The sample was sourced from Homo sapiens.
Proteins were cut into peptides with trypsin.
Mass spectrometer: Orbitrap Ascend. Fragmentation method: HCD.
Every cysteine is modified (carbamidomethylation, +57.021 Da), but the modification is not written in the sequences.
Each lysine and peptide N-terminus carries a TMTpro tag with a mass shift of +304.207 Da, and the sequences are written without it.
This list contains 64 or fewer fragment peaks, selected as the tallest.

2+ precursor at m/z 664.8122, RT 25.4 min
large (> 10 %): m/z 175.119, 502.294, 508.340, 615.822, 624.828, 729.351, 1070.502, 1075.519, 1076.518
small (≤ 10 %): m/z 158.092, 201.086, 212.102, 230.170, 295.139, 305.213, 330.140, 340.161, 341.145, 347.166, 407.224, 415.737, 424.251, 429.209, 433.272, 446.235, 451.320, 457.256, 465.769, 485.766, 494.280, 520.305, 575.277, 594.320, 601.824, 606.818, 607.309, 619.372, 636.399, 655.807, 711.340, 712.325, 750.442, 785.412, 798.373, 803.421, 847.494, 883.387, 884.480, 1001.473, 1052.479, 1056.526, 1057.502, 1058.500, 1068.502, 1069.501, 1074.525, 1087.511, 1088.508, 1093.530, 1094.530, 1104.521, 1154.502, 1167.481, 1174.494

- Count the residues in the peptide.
  The peptide is 9 residues long.

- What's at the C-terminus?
  Arginine (R).

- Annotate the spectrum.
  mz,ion
175.119,y1 +R
347.166,y3 +GD
446.235,y4 +V
575.277,y5 +E
729.351,y7 +PG
433.272,b1 +Q
883.387,b5
1154.502,b8 +VGD
158.092,y1-17
330.140,y3-17
429.209,y4-17
711.340,y7-18
712.325,y7-17
798.373,y8-98
502.294,b2-98
785.412,b5-98
884.480,b6-98
1056.526,b8-98
615.822,prec-98^2
655.807,prec-18^2
305.213,intact tag

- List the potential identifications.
  1. QS[+79.9663]PGEVGDR | 99%

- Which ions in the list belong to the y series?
  y1, y3, y4, y5 and y7.

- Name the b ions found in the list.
  b1, b5 and b8.

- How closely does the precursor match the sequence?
  Calculation gives m/z 664.8120, hence an error of +0.3 ppm.